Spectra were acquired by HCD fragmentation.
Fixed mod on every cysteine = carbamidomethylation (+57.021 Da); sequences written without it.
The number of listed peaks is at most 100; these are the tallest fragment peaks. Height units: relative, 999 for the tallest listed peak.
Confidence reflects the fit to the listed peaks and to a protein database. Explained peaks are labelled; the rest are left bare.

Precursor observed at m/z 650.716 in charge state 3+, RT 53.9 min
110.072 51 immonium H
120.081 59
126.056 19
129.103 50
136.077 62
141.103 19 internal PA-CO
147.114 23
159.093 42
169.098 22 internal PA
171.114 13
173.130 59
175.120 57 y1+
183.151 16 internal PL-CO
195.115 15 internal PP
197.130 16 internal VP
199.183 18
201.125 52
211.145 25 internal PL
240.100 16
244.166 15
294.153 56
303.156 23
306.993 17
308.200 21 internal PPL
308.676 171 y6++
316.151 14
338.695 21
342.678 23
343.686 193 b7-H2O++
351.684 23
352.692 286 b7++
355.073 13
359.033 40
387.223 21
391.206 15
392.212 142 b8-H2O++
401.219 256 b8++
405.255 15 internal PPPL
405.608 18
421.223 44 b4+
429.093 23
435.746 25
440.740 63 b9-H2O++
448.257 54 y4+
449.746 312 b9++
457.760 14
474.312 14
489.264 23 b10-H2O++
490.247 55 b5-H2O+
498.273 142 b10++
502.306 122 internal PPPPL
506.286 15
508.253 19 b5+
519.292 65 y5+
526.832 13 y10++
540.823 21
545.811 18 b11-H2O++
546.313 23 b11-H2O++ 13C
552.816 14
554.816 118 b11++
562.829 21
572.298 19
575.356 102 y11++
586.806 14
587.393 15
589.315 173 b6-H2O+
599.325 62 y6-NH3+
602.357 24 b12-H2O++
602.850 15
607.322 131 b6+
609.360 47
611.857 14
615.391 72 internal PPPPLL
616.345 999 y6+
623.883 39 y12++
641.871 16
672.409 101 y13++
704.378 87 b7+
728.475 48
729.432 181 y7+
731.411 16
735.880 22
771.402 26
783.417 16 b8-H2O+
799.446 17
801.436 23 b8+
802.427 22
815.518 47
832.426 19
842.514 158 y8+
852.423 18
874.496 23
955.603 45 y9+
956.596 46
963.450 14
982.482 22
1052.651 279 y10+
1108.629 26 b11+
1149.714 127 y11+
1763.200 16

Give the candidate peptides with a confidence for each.
PSHVSVPPPPLLLPAATTR
Chance of being right: 99%
Could also be: n/a